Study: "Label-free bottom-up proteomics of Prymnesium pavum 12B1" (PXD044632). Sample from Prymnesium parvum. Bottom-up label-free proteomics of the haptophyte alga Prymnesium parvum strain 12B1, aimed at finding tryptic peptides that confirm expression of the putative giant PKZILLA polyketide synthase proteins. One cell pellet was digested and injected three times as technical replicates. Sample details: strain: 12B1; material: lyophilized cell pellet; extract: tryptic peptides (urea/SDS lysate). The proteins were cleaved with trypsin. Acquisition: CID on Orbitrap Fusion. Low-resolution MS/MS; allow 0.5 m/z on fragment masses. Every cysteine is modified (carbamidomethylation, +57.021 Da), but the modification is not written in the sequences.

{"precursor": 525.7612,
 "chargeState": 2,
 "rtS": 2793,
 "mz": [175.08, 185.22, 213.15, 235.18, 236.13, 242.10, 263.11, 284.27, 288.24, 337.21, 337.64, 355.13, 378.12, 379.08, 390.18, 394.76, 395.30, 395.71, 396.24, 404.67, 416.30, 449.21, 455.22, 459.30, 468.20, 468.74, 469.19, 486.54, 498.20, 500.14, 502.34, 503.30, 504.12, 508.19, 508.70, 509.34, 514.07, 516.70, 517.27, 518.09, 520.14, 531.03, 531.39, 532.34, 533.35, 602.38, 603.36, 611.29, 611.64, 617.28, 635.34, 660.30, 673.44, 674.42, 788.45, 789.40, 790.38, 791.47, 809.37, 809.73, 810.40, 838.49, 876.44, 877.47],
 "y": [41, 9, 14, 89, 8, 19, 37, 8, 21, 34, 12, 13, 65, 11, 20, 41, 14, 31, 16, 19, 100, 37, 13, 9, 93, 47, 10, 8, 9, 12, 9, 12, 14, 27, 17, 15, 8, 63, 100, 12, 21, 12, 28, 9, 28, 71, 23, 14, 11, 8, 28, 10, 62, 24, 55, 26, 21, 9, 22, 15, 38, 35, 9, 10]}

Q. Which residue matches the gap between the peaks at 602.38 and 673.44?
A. The gap equals 71.06 and corresponds to alanine (A), which has a residue mass of 71.04.

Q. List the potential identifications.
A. DFDAADKLR
Probability: 0.99
Close rivals: none found

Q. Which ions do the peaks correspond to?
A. 175.08 y1 | 288.24 y2 | 416.30 y3 | 531.39 y4 | 602.38 y5 | 673.44 y6 | 337.21 y6++ | 788.45 y7 | 394.76 y7++ | 468.20 y8++ | 263.11 b2 | 378.12 b3 | 449.21 b4 | 520.14 b5 | 635.34 b6 | 876.44 b8 | 617.28 b6-H2O | 235.18 a2 | 516.70 prec-H2O++ | 379.08 b3 isotope | 532.34 y4 isotope | 603.36 y5 isotope | 674.42 y6 isotope | 789.40 y7 isotope

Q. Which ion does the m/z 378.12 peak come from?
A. Ion: b3. m/z: 378.12. Corresponds to the first 3 residues (DFD), charge 1+.

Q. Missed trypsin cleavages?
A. The missed-cleavage count is 1, with no cut after K7.

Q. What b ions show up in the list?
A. b2, b3, b4, b5, b6 and b8.

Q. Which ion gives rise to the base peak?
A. Ion y3 is the peak at m/z 416.30: the last 3 residues (KLR), charge 1+.